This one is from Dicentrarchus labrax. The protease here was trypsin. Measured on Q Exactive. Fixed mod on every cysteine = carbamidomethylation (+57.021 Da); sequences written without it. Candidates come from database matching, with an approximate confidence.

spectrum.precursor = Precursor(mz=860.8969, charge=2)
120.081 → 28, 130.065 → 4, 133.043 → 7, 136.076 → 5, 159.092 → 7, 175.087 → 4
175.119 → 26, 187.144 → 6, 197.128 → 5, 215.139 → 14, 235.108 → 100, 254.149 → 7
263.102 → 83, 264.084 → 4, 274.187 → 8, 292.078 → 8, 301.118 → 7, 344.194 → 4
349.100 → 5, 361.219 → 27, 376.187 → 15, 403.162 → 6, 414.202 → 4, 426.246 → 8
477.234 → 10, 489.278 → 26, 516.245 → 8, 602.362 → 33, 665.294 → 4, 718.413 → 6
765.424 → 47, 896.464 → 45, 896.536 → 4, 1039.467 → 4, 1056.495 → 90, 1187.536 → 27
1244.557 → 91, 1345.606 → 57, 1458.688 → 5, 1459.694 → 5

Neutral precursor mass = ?
Evaluating 2 × (m/z − 1.00728) gives 1719.779 Da.

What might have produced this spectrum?
1. DFLTGMCMYLQSVR | 0.99

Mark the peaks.
immonium F	120.081
immonium C(cam)	133.043
immonium Y	136.076
y1	175.119
int(LT-28)	187.144
int(LT-18)	197.128
int(LT)	215.139
a2	235.108
b2	263.102
int(MC-28)	264.084
y2	274.187
int(MC)	292.078
y3-17	344.194
int(GMC)	349.100
y3	361.219
b3	376.187
b4	477.234
y4	489.278
b5-18	516.245
y5	602.362
b6	665.294
y6	765.424
y7	896.464
y8-17	1039.467
y8	1056.495
y9	1187.536
y10	1244.557
y11	1345.606
y12	1458.688
y12 isotope	1459.694

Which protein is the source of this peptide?
mannose-1-phosphate guanylyltransferase (gmppb, A0A8C4GGE3), residues 226 to 239.

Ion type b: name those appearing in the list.
b2, b3, b4 and b6.

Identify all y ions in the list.
y1, y2, y3, y4, y5, y6, y7, y8, y9, y10, y11 and y12.